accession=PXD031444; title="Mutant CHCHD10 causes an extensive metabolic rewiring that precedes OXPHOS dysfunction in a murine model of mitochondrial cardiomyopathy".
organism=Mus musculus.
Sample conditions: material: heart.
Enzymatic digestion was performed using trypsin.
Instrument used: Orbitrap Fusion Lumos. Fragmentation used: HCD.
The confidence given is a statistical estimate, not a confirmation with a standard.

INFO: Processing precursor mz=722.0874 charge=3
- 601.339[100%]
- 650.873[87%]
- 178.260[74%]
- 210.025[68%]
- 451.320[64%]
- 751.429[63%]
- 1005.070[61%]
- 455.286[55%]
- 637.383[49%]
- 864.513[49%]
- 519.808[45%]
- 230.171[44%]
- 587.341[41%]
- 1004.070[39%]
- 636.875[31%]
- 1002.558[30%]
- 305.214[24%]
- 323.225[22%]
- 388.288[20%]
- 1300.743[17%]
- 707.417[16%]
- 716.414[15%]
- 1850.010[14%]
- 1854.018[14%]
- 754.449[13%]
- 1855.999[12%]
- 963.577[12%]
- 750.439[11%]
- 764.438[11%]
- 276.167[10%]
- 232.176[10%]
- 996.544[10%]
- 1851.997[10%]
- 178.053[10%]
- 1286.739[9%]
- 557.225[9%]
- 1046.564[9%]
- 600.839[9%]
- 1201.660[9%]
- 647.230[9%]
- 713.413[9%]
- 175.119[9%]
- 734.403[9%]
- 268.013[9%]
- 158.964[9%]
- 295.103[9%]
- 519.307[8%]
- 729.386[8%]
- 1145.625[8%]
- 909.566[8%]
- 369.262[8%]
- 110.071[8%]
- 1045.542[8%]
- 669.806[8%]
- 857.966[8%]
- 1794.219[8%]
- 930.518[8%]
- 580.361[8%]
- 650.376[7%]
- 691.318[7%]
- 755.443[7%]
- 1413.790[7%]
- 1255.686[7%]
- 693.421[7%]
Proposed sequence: (tmtpro)-K(tmtpro)GDEYVINGQ(deam)K(tmtpro)
Assignment confidence: 99%
Elemental formula: C78[13C]21H161N17[15N]6O29
Calculated mass: 2163.2357 Da
Precursor mass error: +2.1 ppm
Bond coverage: 9 of 10
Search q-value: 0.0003
Neutral mass: 2163.240 Da
Stretches of unproven order: G2-D3
Peak annotations:
  305.214 cleaved tag
  369.262 b1++
  451.320 y1
  455.286 b3++
  519.808 b4++
  580.361 y2
  601.339 b5++
  637.383 y3
  650.873 b6++
  707.417 b7++
  716.414 precursor-NH3+++
  734.403 y4-NH3
  751.429 y4
  764.438 b8++
  864.513 y5
  909.566 b3
  963.577 y6
  1255.686 y8
  1300.743 b6